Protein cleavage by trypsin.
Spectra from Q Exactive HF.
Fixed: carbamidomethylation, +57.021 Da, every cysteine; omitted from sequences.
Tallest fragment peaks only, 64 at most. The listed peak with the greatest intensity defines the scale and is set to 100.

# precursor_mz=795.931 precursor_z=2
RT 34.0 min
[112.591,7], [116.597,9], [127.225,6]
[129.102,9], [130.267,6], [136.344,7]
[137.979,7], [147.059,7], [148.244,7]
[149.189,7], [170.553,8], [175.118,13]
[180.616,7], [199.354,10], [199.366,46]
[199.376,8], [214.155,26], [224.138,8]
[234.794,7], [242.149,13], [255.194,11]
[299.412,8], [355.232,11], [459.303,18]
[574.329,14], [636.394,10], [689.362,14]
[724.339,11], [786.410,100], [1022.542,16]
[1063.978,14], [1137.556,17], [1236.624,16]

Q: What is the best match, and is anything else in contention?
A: QIIVDHVPDDGVKR (99%)

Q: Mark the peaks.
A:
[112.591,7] ?, [116.597,9] ?, [127.225,6] ?
[129.102,9] ?, [130.267,6] ?, [136.344,7] ?
[137.979,7] ?, [147.059,7] ?, [148.244,7] ?
[149.189,7] ?, [170.553,8] ?, [175.118,13] y1
[180.616,7] ?, [199.354,10] ?, [199.366,46] ?
[199.376,8] ?, [214.155,26] a2, [224.138,8] b2-H2O
[234.794,7] ?, [242.149,13] b2, [255.194,11] ?
[299.412,8] ?, [355.232,11] b3, [459.303,18] y4
[574.329,14] y5, [636.394,10] ?, [689.362,14] y6
[724.339,11] ?, [786.410,100] y7, [1022.542,16] y9
[1063.978,14] ?, [1137.556,17] y10, [1236.624,16] y11